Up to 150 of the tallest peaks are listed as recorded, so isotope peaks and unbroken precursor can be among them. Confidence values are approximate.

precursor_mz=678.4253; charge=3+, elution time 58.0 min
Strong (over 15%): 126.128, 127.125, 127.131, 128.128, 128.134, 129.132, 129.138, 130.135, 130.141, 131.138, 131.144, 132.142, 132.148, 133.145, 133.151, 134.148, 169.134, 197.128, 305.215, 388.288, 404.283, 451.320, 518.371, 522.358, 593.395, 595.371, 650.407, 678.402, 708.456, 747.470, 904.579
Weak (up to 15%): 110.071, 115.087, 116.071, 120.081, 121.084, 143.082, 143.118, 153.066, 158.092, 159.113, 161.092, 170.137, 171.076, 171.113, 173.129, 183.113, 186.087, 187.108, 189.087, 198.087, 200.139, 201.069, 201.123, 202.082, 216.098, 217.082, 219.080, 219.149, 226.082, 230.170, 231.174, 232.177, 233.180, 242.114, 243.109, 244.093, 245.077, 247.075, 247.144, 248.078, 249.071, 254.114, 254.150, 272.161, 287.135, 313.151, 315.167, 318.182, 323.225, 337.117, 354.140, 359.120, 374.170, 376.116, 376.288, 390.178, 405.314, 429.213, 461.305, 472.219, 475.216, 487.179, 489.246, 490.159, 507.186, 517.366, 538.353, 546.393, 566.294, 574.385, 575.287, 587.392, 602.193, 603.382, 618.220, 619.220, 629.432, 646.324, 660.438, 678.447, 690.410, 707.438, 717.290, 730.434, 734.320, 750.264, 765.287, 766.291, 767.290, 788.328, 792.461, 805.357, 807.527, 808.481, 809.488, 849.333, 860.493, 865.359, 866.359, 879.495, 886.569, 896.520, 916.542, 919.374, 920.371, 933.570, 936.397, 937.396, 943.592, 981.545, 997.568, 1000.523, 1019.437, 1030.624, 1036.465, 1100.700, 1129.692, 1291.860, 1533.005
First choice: SVSNLK(tmtpro)PVPVIGSK(tmtpro) - high, 99%
Molecular formula: C80[13C]14H163N19[15N]4O25; Theoretical neutral mass: 2032.2542 Da; Error: -0.0 ppm; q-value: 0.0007; Species: Rattus norvegicus
Matched peaks: 126.128: reporter | 127.125: reporter | 127.131: reporter | 128.128: reporter | 128.134: reporter | 129.132: reporter | 129.138: reporter | 130.135: reporter | 130.141: reporter | 131.138: reporter | 131.144: reporter | 132.142: reporter | 132.148: reporter | 133.145: reporter | 133.151: reporter | 134.148: reporter | 159.113: a2+ | 187.108: b2+ | 305.215: whole tag | 315.167: int. SNL | 451.320: y1+ | 538.353: y2+ | 595.371: y3+ | 629.432: int. K(tmtpro)PV | 660.438: int. NLK(tmtpro) | 708.456: y4+ | 747.470: int. SNLK(tmtpro) | 807.527: y5+ | 886.569: y6-H2O+ | 904.579: y6+ | 916.542: b6-NH3+ | 933.570: b6+ | 1030.624: b7+ | 1100.700: y8+ | 1129.692: b8+ | 1533.005: y9+

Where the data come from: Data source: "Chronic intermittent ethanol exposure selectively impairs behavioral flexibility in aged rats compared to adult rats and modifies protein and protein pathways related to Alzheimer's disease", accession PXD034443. This sample is of Rattus norvegicus origin. Conditions of this sample: material: hippocampus; time: young adult (8 weeks old at start); tmt mix: ethanol gavage and water gavage rats; fraction: 15. Digestion was done with trypsin. Acquisition was done on Q Exactive HF.